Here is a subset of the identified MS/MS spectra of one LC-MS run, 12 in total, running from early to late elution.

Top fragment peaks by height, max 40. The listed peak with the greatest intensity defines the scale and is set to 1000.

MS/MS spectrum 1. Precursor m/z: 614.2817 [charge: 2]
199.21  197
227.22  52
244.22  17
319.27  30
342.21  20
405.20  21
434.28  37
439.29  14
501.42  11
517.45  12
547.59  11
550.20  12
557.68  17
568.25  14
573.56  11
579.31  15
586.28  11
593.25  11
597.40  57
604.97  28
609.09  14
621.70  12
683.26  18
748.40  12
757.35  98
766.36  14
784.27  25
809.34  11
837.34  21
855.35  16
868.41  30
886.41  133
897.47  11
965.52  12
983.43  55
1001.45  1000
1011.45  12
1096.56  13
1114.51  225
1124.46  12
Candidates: {"IIDEC[Carbamidomethyl]YDTAK": "99%"}
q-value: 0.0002
Fragment annotation:
199.21  197 a2
227.22  52 b2
244.22  17 none
319.27  30 y3
342.21  20 b3
405.20  21 none
434.28  37 y4
439.29  14 none
501.42  11 none
517.45  12 none
547.59  11 none
550.20  12 none
557.68  17 none
568.25  14 none
573.56  11 none
579.31  15 none
586.28  11 none
593.25  11 none
597.40  57 y5
604.97  28 none
609.09  14 none
621.70  12 none
683.26  18 none
748.40  12 none
757.35  98 y6
766.36  14 none
784.27  25 none
809.34  11 none
837.34  21 none
855.35  16 none
868.41  30 y7-H2O
886.41  133 y7
897.47  11 none
965.52  12 none
983.43  55 y8-H2O
1001.45  1000 y8
1011.45  12 none
1096.56  13 none
1114.51  225 y9
1124.46  12 none

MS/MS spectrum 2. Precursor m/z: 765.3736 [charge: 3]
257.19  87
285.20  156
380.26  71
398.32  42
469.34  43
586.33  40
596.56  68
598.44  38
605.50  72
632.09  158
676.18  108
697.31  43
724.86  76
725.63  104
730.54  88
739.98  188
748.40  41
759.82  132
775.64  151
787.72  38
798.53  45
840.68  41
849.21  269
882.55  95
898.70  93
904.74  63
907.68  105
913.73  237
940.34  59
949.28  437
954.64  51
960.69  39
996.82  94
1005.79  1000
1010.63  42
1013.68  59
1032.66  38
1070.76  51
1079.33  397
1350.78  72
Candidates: {"HFLAEFTGEPSHAGARPEQGR": "90%"}
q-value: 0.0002
Fragment annotation:
257.19  87 a2
285.20  156 b2
380.26  71 b3-H2O
398.32  42 b3
469.34  43 b4
586.33  40 y5
596.56  68 none
598.44  38 b5
605.50  72 none
632.09  158 y12++
676.18  108 none
697.31  43 none
724.86  76 y14++
725.63  104 none
730.54  88 none
739.98  188 none
748.40  41 none
759.82  132 precursor-H2O+++
775.64  151 y15++
787.72  38 none
798.53  45 none
840.68  41 none
849.21  269 y16++
882.55  95 none
898.70  93 none
904.74  63 none
907.68  105 none
913.73  237 y17++
940.34  59 none
949.28  437 y18++
954.64  51 none
960.69  39 none
996.82  94 y19-H2O++ or y19-NH3++
1005.79  1000 y19++
1010.63  42 none
1013.68  59 none
1032.66  38 none
1070.76  51 none
1079.33  397 y20++
1350.78  72 none

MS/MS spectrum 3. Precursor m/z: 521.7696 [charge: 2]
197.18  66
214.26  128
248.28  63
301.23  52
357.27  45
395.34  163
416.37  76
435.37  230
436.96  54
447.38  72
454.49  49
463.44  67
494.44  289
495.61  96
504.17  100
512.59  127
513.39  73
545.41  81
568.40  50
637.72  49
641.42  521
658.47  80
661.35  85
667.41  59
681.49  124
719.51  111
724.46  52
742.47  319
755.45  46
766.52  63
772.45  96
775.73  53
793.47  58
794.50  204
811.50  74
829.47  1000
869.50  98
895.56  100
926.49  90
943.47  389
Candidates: {"VNSTFVYGR": "99%"}
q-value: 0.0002
Fragment annotation:
197.18  66 b2-NH3
214.26  128 b2
248.28  63 none
301.23  52 b3
357.27  45 none
395.34  163 y3
416.37  76 none
435.37  230 none
436.96  54 none
447.38  72 none
454.49  49 none
463.44  67 y8-H2O++
494.44  289 y4
495.61  96 y4 13C
504.17  100 none
512.59  127 none
513.39  73 none
545.41  81 none
568.40  50 none
637.72  49 none
641.42  521 y5
658.47  80 none
661.35  85 none
667.41  59 none
681.49  124 none
719.51  111 none
724.46  52 y6-H2O
742.47  319 y6
755.45  46 none
766.52  63 none
772.45  96 none
775.73  53 none
793.47  58 b7-H2O
794.50  204 b7-NH3
811.50  74 none
829.47  1000 y7
869.50  98 none
895.56  100 none
926.49  90 y8-NH3
943.47  389 y8

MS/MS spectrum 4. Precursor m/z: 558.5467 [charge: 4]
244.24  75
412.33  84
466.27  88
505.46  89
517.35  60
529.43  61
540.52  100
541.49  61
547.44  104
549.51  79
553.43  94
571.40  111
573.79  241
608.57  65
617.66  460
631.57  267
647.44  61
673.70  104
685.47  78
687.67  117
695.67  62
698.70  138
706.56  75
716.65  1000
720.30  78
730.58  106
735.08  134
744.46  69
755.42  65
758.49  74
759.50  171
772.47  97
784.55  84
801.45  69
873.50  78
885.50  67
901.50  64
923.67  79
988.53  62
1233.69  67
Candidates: {"GDVTNEGVLLPSTTHDHLVVK": "90%"}
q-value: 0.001
Fragment annotation:
244.24  75 none
412.33  84 y11+++
466.27  88 none
505.46  89 none
517.35  60 none
529.43  61 none
540.52  100 none
541.49  61 none
547.44  104 none
549.51  79 none
553.43  94 none
571.40  111 none
573.79  241 none
608.57  65 none
617.66  460 y11++
631.57  267 none
647.44  61 none
673.70  104 y12++
685.47  78 none
687.67  117 none
695.67  62 none
698.70  138 none
706.56  75 none
716.65  1000 none
720.30  78 none
730.58  106 y13++
735.08  134 none
744.46  69 none
755.42  65 b8-NH3
758.49  74 none
759.50  171 none
772.47  97 b8
784.55  84 none
801.45  69 none
873.50  78 none
885.50  67 b9
901.50  64 none
923.67  79 none
988.53  62 none
1233.69  67 y11

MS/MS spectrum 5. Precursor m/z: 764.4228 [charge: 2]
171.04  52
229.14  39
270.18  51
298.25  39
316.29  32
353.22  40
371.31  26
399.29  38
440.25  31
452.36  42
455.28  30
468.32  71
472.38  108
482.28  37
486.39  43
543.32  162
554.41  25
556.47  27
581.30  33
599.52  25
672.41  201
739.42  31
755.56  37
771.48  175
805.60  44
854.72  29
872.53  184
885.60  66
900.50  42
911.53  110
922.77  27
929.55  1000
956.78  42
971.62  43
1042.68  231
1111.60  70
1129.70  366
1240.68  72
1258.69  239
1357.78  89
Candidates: {"AVVESIGTVEAPVTR": "99%"}
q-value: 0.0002
Fragment annotation:
171.04  52 b2
229.14  39 none
270.18  51 b3
298.25  39 none
316.29  32 none
353.22  40 none
371.31  26 a4
399.29  38 b4
440.25  31 none
452.36  42 none
455.28  30 y4-NH3
468.32  71 b5-H2O
472.38  108 y4
482.28  37 none
486.39  43 b5
543.32  162 y5
554.41  25 none
556.47  27 y11-H2O++
581.30  33 b6-H2O
599.52  25 b6
672.41  201 y6
739.42  31 b8-H2O
755.56  37 precursor-H2O++
771.48  175 y7
805.60  44 none
854.72  29 none
872.53  184 y8
885.60  66 none
900.50  42 none
911.53  110 y9-H2O
922.77  27 none
929.55  1000 y9
956.78  42 none
971.62  43 none
1042.68  231 y10
1111.60  70 y11-H2O
1129.70  366 y11
1240.68  72 y12-H2O
1258.69  239 y12
1357.78  89 y13

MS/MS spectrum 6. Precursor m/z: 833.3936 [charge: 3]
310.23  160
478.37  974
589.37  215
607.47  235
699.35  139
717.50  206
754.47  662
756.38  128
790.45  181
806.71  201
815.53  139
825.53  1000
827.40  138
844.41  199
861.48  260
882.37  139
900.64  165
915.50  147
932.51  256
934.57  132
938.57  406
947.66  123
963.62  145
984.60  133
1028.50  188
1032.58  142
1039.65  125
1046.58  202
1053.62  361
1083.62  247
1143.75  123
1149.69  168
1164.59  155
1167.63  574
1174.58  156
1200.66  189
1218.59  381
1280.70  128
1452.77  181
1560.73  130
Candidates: {"VSVTGSADGSGQGDINDLAFEPAYK": "99%"}
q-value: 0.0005
Fragment annotation:
310.23  160 y2
478.37  974 y4
589.37  215 y5-H2O
607.47  235 y5
699.35  139 b8-H2O
717.50  206 b8
754.47  662 y6
756.38  128 b9-H2O
790.45  181 none
806.71  201 none
815.53  139 none
825.53  1000 y7
827.40  138 none
844.41  199 none
861.48  260 b10
882.37  139 none
900.64  165 none
915.50  147 none
932.51  256 none
934.57  132 none
938.57  406 y8
947.66  123 none
963.62  145 none
984.60  133 y19++
1028.50  188 none
1032.58  142 none
1039.65  125 none
1046.58  202 b12
1053.62  361 y9
1083.62  247 none
1143.75  123 none
1149.69  168 y10-H2O
1164.59  155 none
1167.63  574 y10
1174.58  156 none
1200.66  189 none
1218.59  381 b14
1280.70  128 y11
1452.77  181 y13
1560.73  130 b17

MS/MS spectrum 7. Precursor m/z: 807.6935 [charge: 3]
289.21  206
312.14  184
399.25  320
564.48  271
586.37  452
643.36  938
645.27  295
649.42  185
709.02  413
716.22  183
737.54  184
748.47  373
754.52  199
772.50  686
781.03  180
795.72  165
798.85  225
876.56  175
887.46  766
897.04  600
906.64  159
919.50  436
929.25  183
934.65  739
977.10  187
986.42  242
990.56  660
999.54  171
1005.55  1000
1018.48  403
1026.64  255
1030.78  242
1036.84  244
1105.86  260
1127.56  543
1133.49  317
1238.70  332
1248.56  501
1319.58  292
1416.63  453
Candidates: {"KYDLEVWAPADDMDEGPAEGGR": "99%"}
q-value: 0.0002
Fragment annotation:
289.21  206 y3
312.14  184 none
399.25  320 none
564.48  271 none
586.37  452 y6
643.36  938 y7
645.27  295 b11++
649.42  185 b5
709.02  413 y14++
716.22  183 none
737.54  184 none
748.47  373 b6
754.52  199 none
772.50  686 y8
781.03  180 none
795.72  165 none
798.85  225 none
876.56  175 none
887.46  766 y9
897.04  600 none
906.64  159 none
919.50  436 none
929.25  183 none
934.65  739 b7
977.10  187 none
986.42  242 none
990.56  660 none
999.54  171 none
1005.55  1000 b8
1018.48  403 y10
1026.64  255 none
1030.78  242 none
1036.84  244 none
1105.86  260 none
1127.56  543 none
1133.49  317 y11
1238.70  332 none
1248.56  501 y12
1319.58  292 y13
1416.63  453 y14

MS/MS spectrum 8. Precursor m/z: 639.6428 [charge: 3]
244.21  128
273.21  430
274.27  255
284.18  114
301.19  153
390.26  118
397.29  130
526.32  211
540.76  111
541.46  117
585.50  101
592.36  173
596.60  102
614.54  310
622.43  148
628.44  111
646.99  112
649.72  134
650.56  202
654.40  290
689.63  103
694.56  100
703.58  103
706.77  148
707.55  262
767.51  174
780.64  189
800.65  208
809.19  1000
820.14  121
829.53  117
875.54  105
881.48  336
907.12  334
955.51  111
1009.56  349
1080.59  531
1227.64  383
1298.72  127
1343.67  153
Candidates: {"NWGFNAFAQNIQHDVR": "99%"}
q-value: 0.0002
Fragment annotation:
244.21  128 none
273.21  430 a2
274.27  255 y2
284.18  114 b2-NH3
301.19  153 b2
390.26  118 none
397.29  130 none
526.32  211 y4
540.76  111 y9++
541.46  117 none
585.50  101 none
592.36  173 none
596.60  102 none
614.54  310 y10++
622.43  148 none
628.44  111 none
646.99  112 none
649.72  134 y11++
650.56  202 none
654.40  290 y5
689.63  103 none
694.56  100 none
703.58  103 none
706.77  148 y12++
707.55  262 none
767.51  174 y6
780.64  189 y13++
800.65  208 none
809.19  1000 y14++
820.14  121 none
829.53  117 none
875.54  105 none
881.48  336 y7
907.12  334 none
955.51  111 none
1009.56  349 y8
1080.59  531 y9
1227.64  383 y10
1298.72  127 y11
1343.67  153 none

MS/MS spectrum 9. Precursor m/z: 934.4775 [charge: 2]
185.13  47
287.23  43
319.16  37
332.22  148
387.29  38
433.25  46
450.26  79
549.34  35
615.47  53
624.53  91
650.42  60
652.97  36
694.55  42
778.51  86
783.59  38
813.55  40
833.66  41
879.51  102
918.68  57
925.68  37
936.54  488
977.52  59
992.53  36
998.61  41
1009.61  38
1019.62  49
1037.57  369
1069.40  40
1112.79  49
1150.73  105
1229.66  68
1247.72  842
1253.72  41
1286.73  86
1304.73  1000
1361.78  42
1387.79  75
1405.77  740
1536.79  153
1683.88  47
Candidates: {"LAFMTGPLTGTQTVMSGR": "99%"}
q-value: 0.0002
Fragment annotation:
185.13  47 b2
287.23  43 none
319.16  37 y3
332.22  148 b3
387.29  38 none
433.25  46 y4-NH3
450.26  79 y4
549.34  35 y5
615.47  53 y12-H2O++
624.53  91 y12++
650.42  60 y6
652.97  36 y13++
694.55  42 y14-H2O++
778.51  86 y7
783.59  38 none
813.55  40 b8-H2O
833.66  41 y16-H2O++
879.51  102 y8
918.68  57 none
925.68  37 precursor-H2O++
936.54  488 y9
977.52  59 none
992.53  36 none
998.61  41 none
1009.61  38 none
1019.62  49 y10-H2O
1037.57  369 y10
1069.40  40 none
1112.79  49 none
1150.73  105 y11
1229.66  68 y12-H2O
1247.72  842 y12
1253.72  41 none
1286.73  86 y13-H2O
1304.73  1000 y13
1361.78  42 none
1387.79  75 y14-H2O
1405.77  740 y14
1536.79  153 y15
1683.88  47 y16

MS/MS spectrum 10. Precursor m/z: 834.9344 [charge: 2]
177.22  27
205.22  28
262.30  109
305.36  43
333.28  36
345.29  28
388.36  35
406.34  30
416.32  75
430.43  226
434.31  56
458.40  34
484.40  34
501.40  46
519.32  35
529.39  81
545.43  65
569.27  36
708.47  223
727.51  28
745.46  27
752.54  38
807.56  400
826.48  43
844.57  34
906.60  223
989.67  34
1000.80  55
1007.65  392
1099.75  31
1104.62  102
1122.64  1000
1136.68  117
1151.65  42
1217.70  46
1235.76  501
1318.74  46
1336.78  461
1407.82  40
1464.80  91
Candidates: {"GFGATIDTVVYDGVVR": "99%"}
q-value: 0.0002
Fragment annotation:
177.22  27 a2
205.22  28 b2
262.30  109 b3
305.36  43 a4
333.28  36 b4
345.29  28 none
388.36  35 none
406.34  30 a5
416.32  75 b5-H2O
430.43  226 y4
434.31  56 b5
458.40  34 none
484.40  34 none
501.40  46 none
519.32  35 a6
529.39  81 b6-H2O
545.43  65 y5
569.27  36 none
708.47  223 y6
727.51  28 none
745.46  27 b8-H2O
752.54  38 none
807.56  400 y7
826.48  43 none
844.57  34 b9-H2O
906.60  223 y8
989.67  34 y9-H2O
1000.80  55 none
1007.65  392 y9
1099.75  31 none
1104.62  102 y10-H2O
1122.64  1000 y10
1136.68  117 none
1151.65  42 none
1217.70  46 y11-H2O
1235.76  501 y11
1318.74  46 y12-H2O
1336.78  461 y12
1407.82  40 y13
1464.80  91 y14

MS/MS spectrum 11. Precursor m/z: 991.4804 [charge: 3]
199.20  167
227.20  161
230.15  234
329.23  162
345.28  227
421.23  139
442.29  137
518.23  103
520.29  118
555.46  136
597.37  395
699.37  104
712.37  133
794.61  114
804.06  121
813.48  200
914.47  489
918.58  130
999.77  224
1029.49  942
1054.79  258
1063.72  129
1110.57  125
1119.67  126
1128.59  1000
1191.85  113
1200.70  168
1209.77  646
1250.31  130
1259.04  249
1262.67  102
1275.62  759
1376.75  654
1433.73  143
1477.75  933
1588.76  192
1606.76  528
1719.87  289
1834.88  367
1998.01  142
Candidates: {"ILTQVYEQYDLETTFVDTTDHDAVR": "99%"}
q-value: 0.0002
Fragment annotation:
199.20  167 a2
227.20  161 b2
230.15  234 none
329.23  162 none
345.28  227 y3
421.23  139 none
442.29  137 y4-H2O
518.23  103 none
520.29  118 none
555.46  136 b5
597.37  395 y5
699.37  104 none
712.37  133 y6
794.61  114 none
804.06  121 y14++
813.48  200 y7
914.47  489 y8
918.58  130 none
999.77  224 y17++
1029.49  942 y9
1054.79  258 none
1063.72  129 y18++
1110.57  125 y10-H2O
1119.67  126 none
1128.59  1000 y10
1191.85  113 none
1200.70  168 y20-H2O++
1209.77  646 y20++
1250.31  130 y21-H2O++
1259.04  249 y21++
1262.67  102 none
1275.62  759 y11
1376.75  654 y12
1433.73  143 none
1477.75  933 y13
1588.76  192 y14-H2O
1606.76  528 y14
1719.87  289 y15
1834.88  367 y16
1998.01  142 y17

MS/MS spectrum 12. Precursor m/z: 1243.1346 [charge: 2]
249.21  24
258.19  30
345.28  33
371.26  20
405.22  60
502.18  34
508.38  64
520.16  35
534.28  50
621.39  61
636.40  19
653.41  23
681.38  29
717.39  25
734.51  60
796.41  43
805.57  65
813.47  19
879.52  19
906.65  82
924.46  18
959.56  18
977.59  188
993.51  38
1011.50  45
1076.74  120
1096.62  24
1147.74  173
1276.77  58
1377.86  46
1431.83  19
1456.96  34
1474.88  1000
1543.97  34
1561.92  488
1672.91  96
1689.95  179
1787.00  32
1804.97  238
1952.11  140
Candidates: {"YLQEFDQSPTEAVATALLYGIR": "99%"}
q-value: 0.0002
Fragment annotation:
249.21  24 a2
258.19  30 none
345.28  33 y3
371.26  20 none
405.22  60 b3
502.18  34 none
508.38  64 y4
520.16  35 none
534.28  50 b4
621.39  61 y5
636.40  19 none
653.41  23 a5
681.38  29 b5
717.39  25 y6-NH3
734.51  60 y6
796.41  43 b6
805.57  65 y7
813.47  19 none
879.52  19 none
906.65  82 y8
924.46  18 b7
959.56  18 y9-H2O
977.59  188 y9
993.51  38 b8-H2O
1011.50  45 b8
1076.74  120 y10
1096.62  24 none
1147.74  173 y11
1276.77  58 y12
1377.86  46 y13
1431.83  19 none
1456.96  34 y14-H2O
1474.88  1000 y14
1543.97  34 y15-H2O
1561.92  488 y15
1672.91  96 y16-NH3
1689.95  179 y16
1787.00  32 y17-H2O
1804.97  238 y17
1952.11  140 y18

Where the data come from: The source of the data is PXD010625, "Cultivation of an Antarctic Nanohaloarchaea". Experimental condition: run type: fraction series; organism: Candidatus Nanohaloarchaeum antarcticus with Halorubrum lacusprofundi (enrichment co-culture); material: cells (whole cell protein extract); extract: SDS-PAGE gel slice, in-gel trypsin digest; fraction: gel slice 52-95 kDa. Digest: trypsin. Mass spectrometer used: Orbitrap Fusion Lumos. Fragment tolerance: 0.5 m/z.